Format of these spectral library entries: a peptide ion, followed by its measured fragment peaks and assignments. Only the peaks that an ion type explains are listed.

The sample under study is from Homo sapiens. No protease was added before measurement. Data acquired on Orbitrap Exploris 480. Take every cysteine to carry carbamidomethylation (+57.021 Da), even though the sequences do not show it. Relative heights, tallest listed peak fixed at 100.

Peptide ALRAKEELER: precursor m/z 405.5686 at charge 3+
MZ 102.055 INT 49 = immonium E
MZ 112.087 INT 10 = immonium R-NH3
MZ 157.134 INT 49 = a2
MZ 175.119 INT 53 = y1
MZ 185.129 INT 10 = b2
MZ 209.127 INT 10 = y3++
MZ 270.685 INT 12 = b5++
MZ 304.162 INT 55 = y2
MZ 326.201 INT 42 = b6-H2O++
MZ 335.206 INT 68 = b6++
MZ 341.230 INT 14 = b3
MZ 356.243 INT 28 = int RAK
MZ 381.886 INT 10 = y9+++
MZ 384.272 INT 9 = a4
MZ 399.563 INT 67 = parent-H2O+++
MZ 399.727 INT 22 = b7++
MZ 412.267 INT 15 = b4
MZ 417.247 INT 89 = y3
MZ 437.736 INT 7 = y7++
MZ 456.268 INT 9 = b8++
MZ 469.323 INT 27 = int LRAK
MZ 506.784 INT 9 = y8-H2O++
MZ 507.273 INT 28 = y8-NH3++
MZ 515.789 INT 33 = y8++
MZ 528.280 INT 14 = y4-H2O
MZ 540.364 INT 62 = b5
MZ 546.290 INT 100 = y4
MZ 563.330 INT 8 = y9-H2O++
MZ 563.820 INT 21 = y9-NH3++
MZ 572.330 INT 53 = y9++
MZ 651.399 INT 9 = b6-H2O
MZ 657.324 INT 11 = y5-H2O
MZ 669.404 INT 10 = b6
MZ 675.332 INT 49 = y5
ID confidence: 99%

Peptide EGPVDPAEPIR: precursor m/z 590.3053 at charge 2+
MZ 102.055 INT 4 = a1
MZ 169.134 INT 14 = int PV-CO
MZ 175.120 INT 3 = y1
MZ 187.071 INT 2 = b2
MZ 197.128 INT 4 = int PV
MZ 266.114 INT 11 = b3-H2O
MZ 284.125 INT 3 = b3
MZ 312.156 INT 16 = int PVD
MZ 341.698 INT 5 = y6++
MZ 365.182 INT 8 = b4-H2O
MZ 369.180 INT 3 = int GPVD
MZ 385.256 INT 13 = y3
MZ 480.209 INT 8 = b5-H2O
MZ 497.272 INT 20 = y9++
MZ 498.219 INT 5 = b5
MZ 514.299 INT 4 = y4
MZ 585.337 INT 4 = y5
MZ 682.389 INT 100 = y6
MZ 797.416 INT 41 = y7
MZ 896.485 INT 6 = y8
ID confidence: 99%

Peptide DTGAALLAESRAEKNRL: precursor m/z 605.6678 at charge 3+
MZ 102.055 INT 4 = immonium E
MZ 189.087 INT 31 = a2
MZ 199.072 INT 7 = b2-H2O
MZ 217.082 INT 18 = b2
MZ 256.093 INT 20 = b3-H2O
MZ 274.104 INT 12 = b3
MZ 317.147 INT 3 = a4
MZ 327.130 INT 3 = b4-H2O
MZ 345.141 INT 14 = b4
MZ 398.166 INT 3 = b5-H2O
MZ 416.178 INT 11 = b5
MZ 487.282 INT 6 = y8++
MZ 511.253 INT 3 = b6-H2O
MZ 529.263 INT 6 = b6
MZ 533.640 INT 5 = y15+++
MZ 551.804 INT 7 = y9++
MZ 567.320 INT 4 = y16+++
MZ 587.322 INT 34 = y10++
MZ 599.661 INT 9 = parent-H2O+++
MZ 643.863 INT 55 = y11++
MZ 700.406 INT 51 = y12++
MZ 735.925 INT 68 = y13++
MZ 771.444 INT 20 = y14++
MZ 791.446 INT 4 = y15-NH3++
MZ 799.954 INT 100 = y15++
ID confidence: 90%

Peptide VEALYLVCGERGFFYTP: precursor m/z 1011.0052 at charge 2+
MZ 102.055 INT 16 = immonium E
MZ 116.071 INT 100 = y1
MZ 120.081 INT 75 = immonium F
MZ 136.076 INT 76 = immonium Y
MZ 199.109 INT 14 = y2-H2O
MZ 201.088 INT 13 = int EA
MZ 201.124 INT 21 = a2
MZ 217.119 INT 93 = y2
MZ 229.119 INT 47 = b2
MZ 265.120 INT 22 = int YT
MZ 277.155 INT 12 = int LY
MZ 300.156 INT 94 = b3
MZ 311.140 INT 12 = int FY
MZ 348.193 INT 12 = int ALY
MZ 385.247 INT 17 = a4
MZ 412.189 INT 17 = int FYT
MZ 413.243 INT 32 = b4
MZ 477.234 INT 15 = int EALY
MZ 548.310 INT 13 = a5
MZ 576.305 INT 35 = b5
MZ 674.345 INT 11 = b12++
MZ 689.390 INT 37 = b6
MZ 747.874 INT 12 = b13++
MZ 788.464 INT 17 = b7
MZ 821.416 INT 12 = b14++
MZ 953.462 INT 17 = b16++
MZ 1002.491 INT 19 = parent-NH3++
MZ 1073.516 INT 25 = y9
MZ 1233.545 INT 65 = y10
MZ 1290.658 INT 16 = b11
MZ 1330.630 INT 17 = b12-NH3
MZ 1332.610 INT 50 = y11
MZ 1445.692 INT 39 = y12
MZ 1494.736 INT 41 = b13
MZ 1608.756 INT 25 = y13
MZ 1641.832 INT 28 = b14
MZ 1804.899 INT 18 = b15
ID confidence: 90%